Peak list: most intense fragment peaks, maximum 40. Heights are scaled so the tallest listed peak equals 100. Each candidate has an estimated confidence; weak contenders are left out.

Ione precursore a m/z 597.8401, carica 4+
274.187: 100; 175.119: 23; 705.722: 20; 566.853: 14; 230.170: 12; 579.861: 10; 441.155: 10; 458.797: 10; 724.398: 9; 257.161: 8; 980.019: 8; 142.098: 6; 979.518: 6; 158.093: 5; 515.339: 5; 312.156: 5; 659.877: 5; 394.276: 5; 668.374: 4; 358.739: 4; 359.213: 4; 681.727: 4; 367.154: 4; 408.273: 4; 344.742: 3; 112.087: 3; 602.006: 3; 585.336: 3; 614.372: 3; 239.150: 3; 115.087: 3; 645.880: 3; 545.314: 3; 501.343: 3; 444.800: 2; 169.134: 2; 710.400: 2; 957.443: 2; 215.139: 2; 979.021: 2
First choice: (tmt)-EK(tmt)VTLEC(cam)ELSRPVDVR (prob. 0.99)
Modified residues: a TMT 6/10/11-plex tag on the N-terminus, a TMT 6/10/11-plex tag on K2 and carbamidomethylation on C7 | Chemical formula: C97[13C]8H180N26[15N]2O32S | Monoisotopic mass: 2387.3248 Da | Precursor error: +2.7 ppm | Matched intensity: 72% | Protein's organism: Mus musculus
Peak labels:
  175.119 y1
  274.187 y2
  585.336 y5
  359.213 b1
  358.739 b2++
  408.273 b3++
  458.797 b4++
  515.339 b5++
  579.861 b6++
  659.877 b7++
  724.398 b8++
  602.006 b11+++
  705.722 b14+++
  158.093 y1-NH3
  257.161 y2-NH3
  215.139 int(TL)
  312.156 int(PVD)
  112.087 Imm-R-NH3
  230.170 whole tag

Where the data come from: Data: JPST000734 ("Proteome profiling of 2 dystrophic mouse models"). The sample was sourced from Mus musculus. Conditions of this sample: strain: C57BL/6 background; material: tibialis anterior muscle; health: mixed: healthy and Duchenne muscular dystrophy models; time: 16 weeks of age; multiplexed genotypes: wild type, mdx, mdx52 (3 mice each); fraction: IEF fraction 69. Protein cleavage by trypsin. The instrument in this experiment was Q Exactive; ions were fragmented by HCD.